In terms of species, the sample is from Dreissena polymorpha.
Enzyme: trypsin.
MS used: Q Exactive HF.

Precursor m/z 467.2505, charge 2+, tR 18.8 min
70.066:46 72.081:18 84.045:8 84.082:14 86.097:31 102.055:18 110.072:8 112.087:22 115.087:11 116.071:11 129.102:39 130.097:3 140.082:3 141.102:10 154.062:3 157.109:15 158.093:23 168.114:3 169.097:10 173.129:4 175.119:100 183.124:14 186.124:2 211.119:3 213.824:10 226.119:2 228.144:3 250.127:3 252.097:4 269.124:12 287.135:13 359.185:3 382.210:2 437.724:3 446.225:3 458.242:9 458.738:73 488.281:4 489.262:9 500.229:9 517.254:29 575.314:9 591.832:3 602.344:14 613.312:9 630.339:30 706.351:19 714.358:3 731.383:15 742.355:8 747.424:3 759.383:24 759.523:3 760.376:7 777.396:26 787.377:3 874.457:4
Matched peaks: y1+ +R = 175.119, y4+ +ALE = 488.281, y5+ +S = 575.314, y6+ +M = 706.351, y7+ +A = 777.396, b2+ +RA = 228.144, b3+ +M = 359.185, b4+ +S = 446.225, b5+ +A = 517.254, b6+ +L = 630.339, b7+ +E = 759.383, y1-H2O+ = 157.109, y1-NH3+ = 158.093, y2-NH3+ = 287.135, y7-NH3+ = 760.376, b2-NH3+ = 211.119, b5-NH3+ = 500.229, b5-H2O++ = 250.127, b6-NH3+ = 613.312, b7-NH3+ = 742.355, a5+ = 489.262, a6+ = 602.344, a7+ = 731.383, prec-H2O++ = 458.242, prec-NH3++ = 458.738, immonium E-H2O = 84.045, immonium L/I = 86.097, immonium E = 102.055, immonium R-NH3 = 112.087
Peptide call: RAMSALER [99%]
Chemical formula: C37H68N14O12S; Calculated monoisotopic mass: 932.4862 Da; Precursor error: +0.3 ppm; Bond coverage: 7 of 7; Source protein: Alpha-2-macroglobulin domain-containing protein (DPMN_187017, A0A9D4DPQ8); Protein positions: 782-789; Organism: Dreissena polymorpha; Order not shown by the fragments: none